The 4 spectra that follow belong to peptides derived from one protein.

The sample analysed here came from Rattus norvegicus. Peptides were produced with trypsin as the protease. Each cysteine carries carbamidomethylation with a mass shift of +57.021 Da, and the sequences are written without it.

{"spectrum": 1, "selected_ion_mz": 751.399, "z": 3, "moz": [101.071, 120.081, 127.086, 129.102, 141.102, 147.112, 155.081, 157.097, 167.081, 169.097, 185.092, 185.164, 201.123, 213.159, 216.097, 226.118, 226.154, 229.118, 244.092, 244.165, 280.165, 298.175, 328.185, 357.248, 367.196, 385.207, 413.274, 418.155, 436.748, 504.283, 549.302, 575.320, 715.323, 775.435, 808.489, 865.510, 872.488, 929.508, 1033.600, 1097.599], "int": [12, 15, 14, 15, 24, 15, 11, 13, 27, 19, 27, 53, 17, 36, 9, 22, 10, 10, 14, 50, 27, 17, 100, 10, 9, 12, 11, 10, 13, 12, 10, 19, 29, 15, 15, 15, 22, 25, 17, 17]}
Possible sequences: {"VLDLPSLSSQDPAGPSLAM(ox)LPK": 0.99}
Labelled peaks: 101.071 [imm(Q)] | 127.086 [internal GP-CO] | 129.102 [y1-H2O] | 141.102 [internal PA-CO] | 147.112 [y1] | 155.081 [internal GP] | 157.097 [internal PS-CO] | 167.081 [internal PS-H2O] | 169.097 [internal PA] | 185.092 [internal PS] | 185.164 [a2] | 201.123 [internal SL] | 213.159 [b2] | 216.097 [internal SQ] | 226.118 [internal PAG] | 226.154 [y2-H2O] | 229.118 [internal LD] | 244.092 [internal QD] | 244.165 [y2] | 280.165 [internal LPS-H2O] | 298.175 [internal LPS] | 328.185 [b3] | 357.248 [y3] | 385.207 [internal PSLS] | 418.155 [internal SSQD] | 436.748 [y8²⁺] | 504.283 [y4] | 549.302 [y11²⁺] | 575.320 [y5] | 775.435 [y7] | 808.489 [y8-CH4SO] | 865.510 [y9-CH4SO] | 872.488 [y8] | 929.508 [y9] | 1033.600 [y11-CH4SO] | 1097.599 [y11]

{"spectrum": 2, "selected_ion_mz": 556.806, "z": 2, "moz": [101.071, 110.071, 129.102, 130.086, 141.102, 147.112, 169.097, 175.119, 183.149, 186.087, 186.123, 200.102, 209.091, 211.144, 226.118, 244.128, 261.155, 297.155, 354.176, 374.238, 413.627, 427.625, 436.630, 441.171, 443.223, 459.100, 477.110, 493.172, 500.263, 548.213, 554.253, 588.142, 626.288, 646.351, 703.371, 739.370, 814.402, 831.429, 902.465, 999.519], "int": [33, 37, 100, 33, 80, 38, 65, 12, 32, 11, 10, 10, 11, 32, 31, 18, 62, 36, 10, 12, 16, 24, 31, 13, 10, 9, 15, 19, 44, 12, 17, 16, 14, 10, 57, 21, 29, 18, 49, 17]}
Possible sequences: {"IPAQGGTNINK": 0.99}
Labelled peaks: 101.071 [imm(Q)] | 129.102 [y1-H2O] | 130.086 [y1-NH3] | 141.102 [internal PA-CO] | 147.112 [y1] | 169.097 [internal PA] | 183.149 [a2] | 186.087 [internal QG] | 200.102 [internal AQ] | 211.144 [b2] | 244.128 [y2-NH3] | 261.155 [y2] | 297.155 [internal PAQ] | 354.176 [internal PAQG] | 374.238 [y3] | 443.223 [y9-NH3²⁺] | 500.263 [y10²⁺] | 646.351 [y6] | 703.371 [y7] | 739.370 [b8] | 814.402 [y8-NH3] | 831.429 [y8] | 902.465 [y9] | 999.519 [y10]

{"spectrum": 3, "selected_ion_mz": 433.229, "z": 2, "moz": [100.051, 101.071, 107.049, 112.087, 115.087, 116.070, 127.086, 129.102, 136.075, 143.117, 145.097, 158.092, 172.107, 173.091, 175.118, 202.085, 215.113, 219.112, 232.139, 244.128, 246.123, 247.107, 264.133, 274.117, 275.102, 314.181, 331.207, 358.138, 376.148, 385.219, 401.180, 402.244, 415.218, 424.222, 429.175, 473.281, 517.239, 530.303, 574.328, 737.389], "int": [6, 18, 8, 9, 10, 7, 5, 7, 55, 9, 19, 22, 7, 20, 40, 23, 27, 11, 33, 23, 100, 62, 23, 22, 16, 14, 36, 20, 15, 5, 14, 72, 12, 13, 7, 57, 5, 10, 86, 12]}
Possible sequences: {"QYTAAVGR": 0.99}
Labelled peaks: 101.071 [a1] | 112.087 [imm(R-NH3)] | 136.075 [imm(Y)] | 145.097 [internal TA-CO] | 158.092 [y1-NH3] | 173.091 [internal TA] | 175.118 [y1] | 215.113 [y2-NH3] | 232.139 [y2] | 244.128 [internal TAA] | 264.133 [a2] | 274.117 [b2-H2O] | 275.102 [b2-NH3] | 314.181 [y3-NH3] | 331.207 [y3] | 376.148 [b3-NH3] | 385.219 [y4-NH3] | 402.244 [y4] | 424.222 [precursor-H2O²⁺] | 473.281 [y5] | 517.239 [b5-H2O] | 574.328 [y6] | 737.389 [y7]

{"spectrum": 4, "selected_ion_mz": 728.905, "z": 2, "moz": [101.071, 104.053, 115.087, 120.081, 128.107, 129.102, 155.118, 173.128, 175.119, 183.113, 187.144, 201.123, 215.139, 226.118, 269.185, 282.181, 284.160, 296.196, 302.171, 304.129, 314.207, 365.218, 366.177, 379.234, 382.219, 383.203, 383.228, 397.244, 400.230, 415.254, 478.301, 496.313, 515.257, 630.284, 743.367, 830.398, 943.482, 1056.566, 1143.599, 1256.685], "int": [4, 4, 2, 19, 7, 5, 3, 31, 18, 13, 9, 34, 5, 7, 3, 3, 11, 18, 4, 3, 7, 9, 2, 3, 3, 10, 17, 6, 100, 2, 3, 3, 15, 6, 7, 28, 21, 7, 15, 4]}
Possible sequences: {"VTISLLSLDDPQR": 0.99}
Labelled peaks: 101.071 [imm(Q)] | 173.128 [a2] | 175.119 [y1] | 183.113 [b2-H2O] | 187.144 [internal TI-CO] | 201.123 [b2] | 215.139 [internal TI] | 226.118 [internal PQ] | 284.160 [internal TIS-H2O] | 296.196 [b3-H2O] | 302.171 [internal TIS] | 314.207 [b3] | 382.219 [y3-H2O] | 383.203 [y3-NH3] | 383.228 [b4-H2O] | 400.230 [y3] | 415.254 [internal TISL] | 496.313 [b5-H2O] | 515.257 [y4] | 630.284 [y5] | 743.367 [y6] | 830.398 [y7] | 943.482 [y8] | 1056.566 [y9] | 1143.599 [y10] | 1256.685 [y11]

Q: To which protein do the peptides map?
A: Inter alpha-trypsin inhibitor, heavy chain 4 (Itih4, F7EYF5).

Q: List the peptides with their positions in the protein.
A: QYTAAVGR (104-111), IPAQGGTNINK (344-354), VLDLPSLSSQDPAGPSLAMLPK (700-721), VTISLLSLDDPQR (852-864).

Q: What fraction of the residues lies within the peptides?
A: A total of 54 of 933 residues (6%).